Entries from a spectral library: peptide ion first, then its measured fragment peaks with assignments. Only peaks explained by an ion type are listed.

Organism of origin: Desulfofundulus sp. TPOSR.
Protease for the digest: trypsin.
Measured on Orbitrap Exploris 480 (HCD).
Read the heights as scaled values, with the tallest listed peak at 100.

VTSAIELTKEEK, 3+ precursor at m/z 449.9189
102.0554 7 imm. E
129.1027 30 y1-H2O
130.0871 8 y1-NH3
131.0819 17 int(SA-CO)
147.1142 16 y1
157.1344 17 int(AI-CO)
159.0772 18 int(SA)
161.0936 11 int(TS-CO)
171.0778 15 int(TS-H2O)
173.1292 66 a2
183.1134 7 b2-H2O
185.1300 5 int(AI)
189.0884 10 int(TS)
201.1243 36 b2
215.1410 10 int(LT)
230.1514 10 int(TK)
242.1148 27 int(TSA-H2O)
243.1355 15 int(IE)
258.1461 22 y2-H2O
260.1264 20 int(TSA)
272.1644 15 int(SAI)
276.1572 16 y2
387.1872 9 y3-H2O
401.2075 11 int(SAIE)
405.2032 15 y3
429.7329 8 y7-H2O²⁺
438.7398 10 y7²⁺
495.2802 36 y8²⁺
530.7991 32 y9²⁺
533.2937 15 y4
565.3106 9 y10-H2O²⁺
574.3170 59 y10²⁺
583.3185 8 b6-H2O
601.3250 11 b6
615.8300 7 y11-H2O²⁺
616.3311 10 y5-H2O
624.8414 42 y11²⁺
634.3449 42 y5
747.4277 54 y6
858.4608 19 y7-H2O
876.4722 100 y7
989.5583 30 y8
1060.5970 14 y9
Confidence: high